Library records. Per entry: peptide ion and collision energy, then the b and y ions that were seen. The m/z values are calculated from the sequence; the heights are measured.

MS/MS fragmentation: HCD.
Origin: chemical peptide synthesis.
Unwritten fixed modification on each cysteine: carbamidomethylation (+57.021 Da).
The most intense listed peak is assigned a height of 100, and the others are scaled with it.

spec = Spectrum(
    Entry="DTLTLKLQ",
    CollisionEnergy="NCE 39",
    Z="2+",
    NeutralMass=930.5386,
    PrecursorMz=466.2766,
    mass_to_charge=np.array([147.076,217.082,260.160,330.166,388.255,393.242,431.214,501.340,602.387,715.471,785.477]),
    abundance=np.array([43,69,60,4,100,1,6,50,50,9,1]),
    label=["y1","b2","y2","b3","y3","b7++","b4","y4","y5","y6","b7"]
)

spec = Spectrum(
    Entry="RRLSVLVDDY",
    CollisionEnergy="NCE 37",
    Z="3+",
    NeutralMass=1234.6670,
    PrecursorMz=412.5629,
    mass_to_charge=np.array([157.108,182.081,257.166,297.108,306.701,363.243,412.777,470.290,513.326,527.804,612.394,725.478]),
    abundance=np.array([5,94,29,7,46,100,25,72,4,28,30,27]),
    label=["b2++","y1","b4++","y2","b5++","b6++","b7++","b8++","b4","b9++","b5","b6"]
)

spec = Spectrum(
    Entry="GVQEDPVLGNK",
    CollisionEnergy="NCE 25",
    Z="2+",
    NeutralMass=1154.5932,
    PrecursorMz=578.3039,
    mass_to_charge=np.array([147.113,157.097,261.156,285.156,314.195,318.177,371.708,414.198,431.261,500.259,529.225,530.330,549.793,627.382,725.346,742.409,838.430,871.452,895.452,999.511,1009.495]),
    abundance=np.array([6,41,6,40,11,47,4,11,36,100,14,4,3,88,11,52,13,94,3,47,3]),
    label=["y1","b2","y2","b3","y6++","y3","y7++","b4","y4","y9++","b5","y5","y10++","y6","b7","y7","b8","y8","b9","y9","b10"]
)

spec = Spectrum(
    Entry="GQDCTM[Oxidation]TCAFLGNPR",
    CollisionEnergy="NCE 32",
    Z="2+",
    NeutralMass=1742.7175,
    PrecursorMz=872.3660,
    mass_to_charge=np.array([175.119,186.087,272.172,301.114,386.215,443.236,461.145,556.320,562.193,642.297,703.389,709.228,722.312,774.426,934.456,1035.504,1182.539,1283.587,1443.618,1558.645]),
    abundance=np.array([15,26,81,27,21,100,5,67,6,2,59,2,2,48,78,91,29,23,6,5]),
    label=["y1","b2","y2","b3","y3","y4","b4","y5","b5","y11++","y6","b6","y12++","y7","y8","y9","y10","y11","y12","y13"]
)

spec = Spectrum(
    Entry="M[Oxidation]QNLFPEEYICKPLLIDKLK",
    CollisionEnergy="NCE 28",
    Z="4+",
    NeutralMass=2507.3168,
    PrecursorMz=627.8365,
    mass_to_charge=np.array([147.113,260.197,276.101,308.705,365.247,388.292,390.144,447.616,470.315,501.970,503.228,503.319,544.985,614.378,616.403,620.350,650.297,669.373,670.920,729.487,752.452,816.973,876.392,881.495,930.021,939.624,1005.435]),
    abundance=np.array([6,4,11,2,2,3,13,3,5,7,82,8,2,29,10,100,60,9,27,6,39,39,4,15,50,16,6]),
    label=["y1","y2","b2","y5++","y6++","y3","b3","y11+++","y8++","y12+++","b4","y4","y13+++","y10++","y5","y15+++","b5","y16+++","y11++","y6","y12++","y13++","b7","y14++","y15++","y8","b8"]
)

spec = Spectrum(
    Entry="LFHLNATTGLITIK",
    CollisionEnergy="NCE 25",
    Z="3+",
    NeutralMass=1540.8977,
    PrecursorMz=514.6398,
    mass_to_charge=np.array([147.113,260.197,261.160,294.210,348.695,361.245,373.245,398.219,399.219,474.329,511.303,587.413,625.346,644.434,696.383,745.482,797.430,846.529,917.567,955.500,1068.584]),
    abundance=np.array([10,11,9,6,6,28,15,11,15,37,6,17,13,96,23,100,12,10,5,6,4]),
    label=["y1","y2","b2","y5++","b6++","y3","y7++","b3","b7++","y4","b4","y5","b5","y6","b6","y7","b7","y8","y9","b9","b10"]
)

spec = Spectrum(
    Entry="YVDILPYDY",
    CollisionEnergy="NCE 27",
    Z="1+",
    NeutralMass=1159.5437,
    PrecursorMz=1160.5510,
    mass_to_charge=np.array([182.081,263.139,297.108,378.166,460.171,491.250,557.224,604.334,670.308,701.387,783.392,864.450,898.419,979.477]),
    abundance=np.array([1,2,2,18,3,32,100,16,18,2,1,1,1,1]),
    label=["y1","b2","y2","b3","y3","b4","y4","b5","y5","b6","y6","b7","y7","b8"]
)

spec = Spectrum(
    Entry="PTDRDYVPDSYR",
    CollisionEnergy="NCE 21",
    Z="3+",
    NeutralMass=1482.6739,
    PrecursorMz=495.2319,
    mass_to_charge=np.array([175.119,199.108,293.135,319.151,368.685,374.667,424.201,425.214,470.236,472.727,530.241,540.241,573.757,585.263,585.781,637.294,643.294,693.818,736.362,748.326,847.394,899.426]),
    abundance=np.array([1,1,3,81,2,26,62,9,1,3,2,7,1,1,1,100,5,11,1,29,39,1]),
    label=["y1","b2","b5++","y5++","y6++","b6++","b7++","y3","b4","b8++","b9++","y4","b10++","b5","y9++","y5","y10++","y11++","y6","b6","b7","y7"]
)